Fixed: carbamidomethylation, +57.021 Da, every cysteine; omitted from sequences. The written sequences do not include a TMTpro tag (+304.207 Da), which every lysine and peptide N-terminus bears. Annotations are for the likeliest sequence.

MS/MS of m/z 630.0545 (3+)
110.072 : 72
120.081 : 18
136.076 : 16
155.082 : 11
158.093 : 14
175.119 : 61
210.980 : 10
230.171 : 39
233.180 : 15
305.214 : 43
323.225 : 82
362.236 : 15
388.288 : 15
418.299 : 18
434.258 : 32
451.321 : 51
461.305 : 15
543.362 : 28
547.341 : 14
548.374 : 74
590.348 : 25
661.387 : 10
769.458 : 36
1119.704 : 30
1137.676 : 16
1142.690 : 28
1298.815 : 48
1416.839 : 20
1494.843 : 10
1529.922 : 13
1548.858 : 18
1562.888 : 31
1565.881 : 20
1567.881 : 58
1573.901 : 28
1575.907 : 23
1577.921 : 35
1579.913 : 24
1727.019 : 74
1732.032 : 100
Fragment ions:
m/z 175.119: y1 +R
m/z 543.362: y5
m/z 769.458: y7 +PE
m/z 1298.815: y9 +PK
m/z 362.236: b1 +G
m/z 461.305: b2 +V
m/z 590.348: b3 +E
m/z 1119.704: b5 +PK
m/z 1416.839: b8 +PEA
m/z 1529.922: b9 +L
m/z 158.093: y1-NH3
m/z 305.214: intact tag
First choice: GVEPKPEALLAR 99%
Monoisotopic mass: 1887.1439 Da; Mass error: -1.2 ppm; Cleavages seen: 8 of 11; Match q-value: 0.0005; Protein: Microtubule-associated serine/threonine-protein kinase 4 (MAST4, O15021); Taxon: Homo sapiens; Measured neutral mass: 1887.142 Da

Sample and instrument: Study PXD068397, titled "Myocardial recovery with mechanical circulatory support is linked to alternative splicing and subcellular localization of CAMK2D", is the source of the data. Derived from Homo sapiens. Digestion was done with trypsin. The instrument was Q Exactive HF-X. Where isotope peaks gave a fragment's charge, it was converted to its singly charged m/z.